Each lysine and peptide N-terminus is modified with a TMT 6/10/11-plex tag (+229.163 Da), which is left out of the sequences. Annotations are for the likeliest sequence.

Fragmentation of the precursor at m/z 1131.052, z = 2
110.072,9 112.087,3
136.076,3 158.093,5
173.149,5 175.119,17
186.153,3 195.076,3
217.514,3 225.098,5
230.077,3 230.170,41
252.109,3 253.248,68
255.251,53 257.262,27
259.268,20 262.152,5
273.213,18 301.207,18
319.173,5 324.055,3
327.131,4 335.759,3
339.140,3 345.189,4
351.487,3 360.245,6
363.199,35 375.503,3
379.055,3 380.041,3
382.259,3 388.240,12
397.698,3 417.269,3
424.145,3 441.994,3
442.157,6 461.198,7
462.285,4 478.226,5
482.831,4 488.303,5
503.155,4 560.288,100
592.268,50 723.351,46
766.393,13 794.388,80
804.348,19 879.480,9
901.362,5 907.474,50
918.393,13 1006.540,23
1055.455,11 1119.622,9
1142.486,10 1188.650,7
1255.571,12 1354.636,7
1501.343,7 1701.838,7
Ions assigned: y(1) +R at 175.119, y(2) +S at 262.152, y(3) +T at 363.199, y(4) +D at 478.226, y(5) +N at 592.268, y(7) +PD at 804.348, y(8) +N at 918.393, y(9) +H at 1055.455, y(10) +S at 1142.486, y(11) +I at 1255.571, y(12) +V at 1354.636, b(1) +A at 301.207, b(2) +S at 388.240, b(4) +GD at 560.288, b(5) +Y at 723.351, b(6) +A at 794.388, b(7) +I at 907.474, b(8) +V at 1006.540, b(9) +I at 1119.622, y(1)-NH3 at 158.093, y(3)-H2O at 345.189, y(4)-NH3 at 461.198, y(8)-NH3 at 901.362, b(10)-H2O at 1188.650, a(1) at 273.213, a(2) at 360.245, a(3) at 417.269, a(6) at 766.393, a(7) at 879.480, internal-SH at 225.098, internal-DN at 230.077, internal-HN at 252.109, internal-NPD at 327.131, internal-SHN at 339.140, internal-PDND at 442.157, immonium H at 110.072, immonium R-NH3 at 112.087, immonium Y at 136.076, tag ion at 230.170
Hits: {"ASGDYAIVISHNPDNDTSR": "very high"}
Mods: only the fixed ones; Elemental formula: C92[13C]4H150N27[15N]O35; Observed mass: 2260.089 Da

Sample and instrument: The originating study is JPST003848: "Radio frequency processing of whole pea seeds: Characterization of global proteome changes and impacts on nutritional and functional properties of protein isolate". Biological source: Lathyrus oleraceus subsp. oleraceus. The proteins were cleaved with trypsin. The mass spectrometer used for acquisition was Q Exactive.